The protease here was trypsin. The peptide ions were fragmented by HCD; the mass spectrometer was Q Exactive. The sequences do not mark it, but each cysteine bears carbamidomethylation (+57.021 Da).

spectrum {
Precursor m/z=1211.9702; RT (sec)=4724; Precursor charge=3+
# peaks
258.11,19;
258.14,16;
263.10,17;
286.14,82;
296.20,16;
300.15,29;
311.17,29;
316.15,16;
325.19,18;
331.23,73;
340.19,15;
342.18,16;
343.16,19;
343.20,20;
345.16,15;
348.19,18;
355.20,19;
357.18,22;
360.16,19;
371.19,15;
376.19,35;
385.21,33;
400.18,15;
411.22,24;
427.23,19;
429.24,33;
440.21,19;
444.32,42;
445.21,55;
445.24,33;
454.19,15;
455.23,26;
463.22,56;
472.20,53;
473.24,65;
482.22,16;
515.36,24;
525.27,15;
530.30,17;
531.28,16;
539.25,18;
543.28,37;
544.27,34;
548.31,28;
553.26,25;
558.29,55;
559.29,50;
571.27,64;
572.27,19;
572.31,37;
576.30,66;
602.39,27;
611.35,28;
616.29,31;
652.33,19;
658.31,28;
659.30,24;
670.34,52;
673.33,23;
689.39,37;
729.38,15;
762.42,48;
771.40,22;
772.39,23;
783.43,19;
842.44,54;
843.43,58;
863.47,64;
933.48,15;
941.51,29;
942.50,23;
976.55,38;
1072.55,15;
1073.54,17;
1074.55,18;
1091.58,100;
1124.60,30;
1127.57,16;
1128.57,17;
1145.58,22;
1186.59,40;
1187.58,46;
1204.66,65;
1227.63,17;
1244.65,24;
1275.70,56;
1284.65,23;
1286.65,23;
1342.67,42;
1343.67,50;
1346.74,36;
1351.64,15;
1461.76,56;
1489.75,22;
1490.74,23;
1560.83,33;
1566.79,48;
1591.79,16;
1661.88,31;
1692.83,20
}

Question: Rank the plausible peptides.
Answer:
1. SLFDLIGNDGIVITSAENLTVDAALDLTCSALLAK (99%)

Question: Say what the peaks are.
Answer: 258.11: DAA internal, 286.14: DGI internal, 300.15: ALD internal, 316.15: TVD internal, 331.23: y3, 348.19: b3, 357.18: ENL internal, 371.19: DAAL internal, 376.19: LFD internal, 385.21: DGIV internal, 400.18: IGND internal, 444.32: y4, 445.21: b4-18, 463.22: b4, 515.36: y5, 548.31: a5, 558.29: b5-18, 576.30: b5, 602.39: y6, 689.39: b6, 762.42: y7, 842.44: b8-18, 843.43: b8-17, 863.47: y8, 976.55: y9, 1074.55: y10-17, 1091.58: y10, 1127.57: b11-18, 1128.57: b11-17, 1145.58: b11, 1204.66: y11, 1227.63: b12-17, 1244.65: b12, 1275.70: y12, 1346.74: y13, 1461.76: y14, 1560.83: y15, 1661.88: y16

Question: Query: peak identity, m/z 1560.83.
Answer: The ion at m/z 1560.83 is y15, corresponding to the last 15 residues (VDAALDLTCSALLAK), charge 1+.

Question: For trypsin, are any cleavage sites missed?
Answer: No.

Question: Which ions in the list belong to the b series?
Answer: b3, b4, b5, b6, b11 and b12.

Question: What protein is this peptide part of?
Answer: Phosphotransferase enzyme II, A component (VSAL_II0825, B6ES93), residues 2 to 36.